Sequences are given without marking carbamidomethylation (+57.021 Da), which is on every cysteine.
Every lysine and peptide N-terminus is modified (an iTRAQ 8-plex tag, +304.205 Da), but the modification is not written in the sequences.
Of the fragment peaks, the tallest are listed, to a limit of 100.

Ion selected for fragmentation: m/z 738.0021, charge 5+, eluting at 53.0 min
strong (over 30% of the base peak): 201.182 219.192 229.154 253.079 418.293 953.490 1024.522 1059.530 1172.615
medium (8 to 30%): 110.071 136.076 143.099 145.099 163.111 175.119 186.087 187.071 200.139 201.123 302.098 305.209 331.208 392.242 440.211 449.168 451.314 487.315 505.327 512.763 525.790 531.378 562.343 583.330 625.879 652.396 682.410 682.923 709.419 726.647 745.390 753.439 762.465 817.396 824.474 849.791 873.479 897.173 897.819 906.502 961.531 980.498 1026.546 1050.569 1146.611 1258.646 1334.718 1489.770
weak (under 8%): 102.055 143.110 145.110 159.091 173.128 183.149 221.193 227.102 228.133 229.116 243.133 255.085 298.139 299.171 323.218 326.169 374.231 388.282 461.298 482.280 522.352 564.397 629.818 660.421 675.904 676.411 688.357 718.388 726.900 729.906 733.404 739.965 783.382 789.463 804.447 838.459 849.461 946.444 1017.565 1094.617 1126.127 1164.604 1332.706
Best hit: SIFGEDALANLSIEKPLDNPEAAVTGHIR, 99%
Modified residues: only the fixed ones; Molecular formula: C149[13C]14H265N43[15N]2O51; Intensity explained: 32%; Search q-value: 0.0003
Fragment assignments:
102.06 Imm-E
110.07 Imm-H
175.12 y1
298.14 PEA internal
299.17 LAN internal
302.10 GED internal
326.17 PLD internal
392.24 b1
440.21 PLDN internal
449.17 FGED internal
482.28 y4
487.32 b2-H2O
505.33 b2
525.79 y10^2+
583.33 y5
652.40 b3
688.36 y13-NH3^2+
709.42 b4
745.39 y14^2+
753.44 y7
762.47 SIEK internal
824.47 y8
838.46 b5
953.49 b6
961.53 y15^2+
1024.52 b7
1050.57 y10
1126.13 y18^2+
1146.61 y11-H2O
1164.60 y11
1489.77 y14
Looks chimeric with: ILEEVEEVGR (2+), giving y3 331.21, b2 531.38, b3 660.42, b4 789.46, y8 946.44, y9 1059.53

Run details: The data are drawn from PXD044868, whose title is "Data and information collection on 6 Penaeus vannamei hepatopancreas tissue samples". The biological material was derived from Penaeus vannamei. Recorded for this sample: material: hepatopancreas; treatment: white spot syndrome virus infection; time: 12 h post infection. Digestion enzyme: trypsin. Acquisition instrument: Q Exactive HF.